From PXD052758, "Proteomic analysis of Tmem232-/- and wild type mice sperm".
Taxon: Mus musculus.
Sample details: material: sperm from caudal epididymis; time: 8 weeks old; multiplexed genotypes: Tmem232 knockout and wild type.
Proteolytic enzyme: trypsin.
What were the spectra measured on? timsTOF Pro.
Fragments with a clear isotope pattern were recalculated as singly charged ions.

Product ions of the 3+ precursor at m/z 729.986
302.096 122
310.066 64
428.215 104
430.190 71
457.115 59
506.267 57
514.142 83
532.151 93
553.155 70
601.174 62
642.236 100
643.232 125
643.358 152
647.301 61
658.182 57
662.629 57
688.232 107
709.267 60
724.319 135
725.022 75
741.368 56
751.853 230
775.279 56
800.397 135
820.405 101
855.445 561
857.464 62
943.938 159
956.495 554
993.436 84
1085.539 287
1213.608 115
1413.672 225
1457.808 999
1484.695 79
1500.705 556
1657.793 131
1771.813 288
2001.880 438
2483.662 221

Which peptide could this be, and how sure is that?
GEDDDGVSEAQETPDHAIFR
Probability correct: 99%

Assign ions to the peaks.
855.445 = y7; 1500.705 = y13; 956.495 = y8; 2001.880 = y18; 1771.813 = y16; 1085.539 = y9; 1413.672 = y12; 943.938 = y17^2; 643.358 = y5; 724.319 = precursor-17^3; 800.397 = y14^2; 302.096 = b3; 1213.608 = y10; 688.232 = b7; 820.405 = y15-17^2; 532.151 = b5; 514.142 = b5-18; 430.190 = AQET internal; 775.279 = b8; 741.368 = y6-17

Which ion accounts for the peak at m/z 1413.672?
That's y12 at m/z 1413.672, in other words the last 12 residues (EAQETPDHAIFR), charge 1+.

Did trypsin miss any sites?
None.

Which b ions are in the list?
b3, b5, b7 and b8.

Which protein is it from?
Adipocyte enhancer-binding protein 1 (Aebp1, Q640N1), residues 785 to 804.